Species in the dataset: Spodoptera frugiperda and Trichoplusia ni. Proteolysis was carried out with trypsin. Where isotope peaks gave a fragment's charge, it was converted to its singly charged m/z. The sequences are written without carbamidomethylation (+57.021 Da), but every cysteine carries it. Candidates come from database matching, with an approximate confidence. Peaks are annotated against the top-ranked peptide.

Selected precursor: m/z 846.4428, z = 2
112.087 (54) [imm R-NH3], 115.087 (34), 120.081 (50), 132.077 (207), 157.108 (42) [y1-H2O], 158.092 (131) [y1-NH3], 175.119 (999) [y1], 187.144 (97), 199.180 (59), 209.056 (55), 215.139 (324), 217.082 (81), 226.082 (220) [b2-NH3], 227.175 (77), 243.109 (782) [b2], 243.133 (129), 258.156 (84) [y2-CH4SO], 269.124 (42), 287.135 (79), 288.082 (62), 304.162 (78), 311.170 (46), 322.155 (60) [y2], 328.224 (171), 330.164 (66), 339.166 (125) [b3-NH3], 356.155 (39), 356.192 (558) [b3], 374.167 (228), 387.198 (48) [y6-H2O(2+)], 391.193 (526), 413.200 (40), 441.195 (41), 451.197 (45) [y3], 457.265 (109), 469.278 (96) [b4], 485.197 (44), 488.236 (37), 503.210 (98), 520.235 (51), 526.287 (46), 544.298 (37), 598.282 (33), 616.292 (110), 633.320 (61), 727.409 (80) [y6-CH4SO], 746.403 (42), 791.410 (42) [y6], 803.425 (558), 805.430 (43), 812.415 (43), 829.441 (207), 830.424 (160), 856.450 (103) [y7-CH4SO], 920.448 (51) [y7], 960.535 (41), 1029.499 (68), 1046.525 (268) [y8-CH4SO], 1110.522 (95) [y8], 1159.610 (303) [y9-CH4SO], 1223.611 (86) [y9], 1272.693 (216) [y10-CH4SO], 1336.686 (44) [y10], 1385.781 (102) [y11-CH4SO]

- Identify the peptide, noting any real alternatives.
  1. NQLLLW[Trp->Kynurenin]ENLLEM[Oxidation]R, strong

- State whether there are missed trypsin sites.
  No site was missed.